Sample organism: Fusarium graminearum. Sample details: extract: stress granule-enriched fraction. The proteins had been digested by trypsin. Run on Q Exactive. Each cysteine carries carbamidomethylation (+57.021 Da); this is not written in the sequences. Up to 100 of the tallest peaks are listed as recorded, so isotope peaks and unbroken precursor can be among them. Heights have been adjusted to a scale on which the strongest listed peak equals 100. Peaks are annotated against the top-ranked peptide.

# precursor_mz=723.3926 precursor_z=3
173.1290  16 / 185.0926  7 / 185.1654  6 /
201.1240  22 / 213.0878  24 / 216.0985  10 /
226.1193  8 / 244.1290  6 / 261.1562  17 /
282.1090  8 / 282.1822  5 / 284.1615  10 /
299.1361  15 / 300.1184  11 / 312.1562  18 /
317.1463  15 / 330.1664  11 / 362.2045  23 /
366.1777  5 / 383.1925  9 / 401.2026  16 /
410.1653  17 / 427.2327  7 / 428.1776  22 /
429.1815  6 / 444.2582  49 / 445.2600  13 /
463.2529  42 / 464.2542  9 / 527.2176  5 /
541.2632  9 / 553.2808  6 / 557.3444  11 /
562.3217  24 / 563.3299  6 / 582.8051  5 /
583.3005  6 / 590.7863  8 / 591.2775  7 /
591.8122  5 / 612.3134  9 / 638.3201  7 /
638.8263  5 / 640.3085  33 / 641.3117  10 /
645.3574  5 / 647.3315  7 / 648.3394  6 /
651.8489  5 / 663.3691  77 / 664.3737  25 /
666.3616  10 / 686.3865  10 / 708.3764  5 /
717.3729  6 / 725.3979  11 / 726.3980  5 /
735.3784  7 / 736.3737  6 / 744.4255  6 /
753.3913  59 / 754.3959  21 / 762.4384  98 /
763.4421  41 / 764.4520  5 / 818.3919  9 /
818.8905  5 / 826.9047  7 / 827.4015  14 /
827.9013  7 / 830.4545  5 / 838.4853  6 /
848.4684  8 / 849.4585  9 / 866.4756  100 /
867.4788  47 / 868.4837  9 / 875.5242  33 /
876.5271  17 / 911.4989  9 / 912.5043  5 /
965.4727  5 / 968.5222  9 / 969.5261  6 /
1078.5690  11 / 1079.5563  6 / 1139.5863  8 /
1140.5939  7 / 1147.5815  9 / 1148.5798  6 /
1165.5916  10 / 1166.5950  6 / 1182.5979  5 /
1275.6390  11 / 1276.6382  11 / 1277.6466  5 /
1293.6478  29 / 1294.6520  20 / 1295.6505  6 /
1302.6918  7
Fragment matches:
261.1562 y2 +NK
362.2045 y3 +T
463.2529 y4 +T
562.3217 y5 +V
663.3691 y6 +T
762.4384 y7 +V
875.5242 y8 +I
1302.6918 y12
651.8489 y12(2+)
201.1240 b2 +LS
640.3085 b6
753.3913 b7 +I
866.4756 b8 +L
1165.5916 b11 +PDS
583.3005 b11(2+)
1293.6478 b12 +Q
647.3315 b12(2+)
244.1290 y2-NH3
645.3574 y6-H2O
744.4255 y7-H2O
284.1615 b3-H2O
735.3784 b7-H2O
848.4684 b8-H2O
1147.5815 b11-H2O
1275.6390 b12-H2O
638.3201 b12-H2O(2+)
173.1290 a2
612.3134 a6
725.3979 a7
838.4853 a8
185.0926 internal-PD-CO
213.0878 internal-PD
216.0985 internal-SQ
282.1090 internal-PDS-H2O
299.1361 internal-TTN-H2O
300.1184 internal-PDS
317.1463 internal-TTN
428.1776 internal-PDSQ
541.2632 internal-PDSQI
429.1815 internal-PDSQ 13C
464.2542 y4 13C
563.3299 y5 13C
638.8263 b12-H2O(2+) 13C
641.3117 b6 13C
664.3737 y6 13C
726.3980 a7 13C
754.3959 b7 13C
763.4421 y7 13C
764.4520 y7 13C2
867.4788 b8 13C
868.4837 b8 13C2
876.5271 y8 13C
1148.5798 b11-H2O 13C
1166.5950 b11 13C
1276.6382 b12-H2O 13C
1277.6466 b12-H2O 13C2
1294.6520 b12 13C
1295.6505 b12 13C2
Putative IDs:
- LSTSNHILPDSQIVTVTTNK | 99%
Chemical formula: C93H158N26O33
Theoretical neutral mass: 2167.1485 Da
Mass error: +3.5 ppm
Share of listed intensity explained: 74%
Cleavages seen: 12 of 19
From protein: Thiamine pyrophosphokinase (FUG_LOCUS477699, A0A2H3H960)
Taxon: Gibberella zeae
Residues the ladder does not order: L1-S2, T3-H6, P9-S11, N19-K20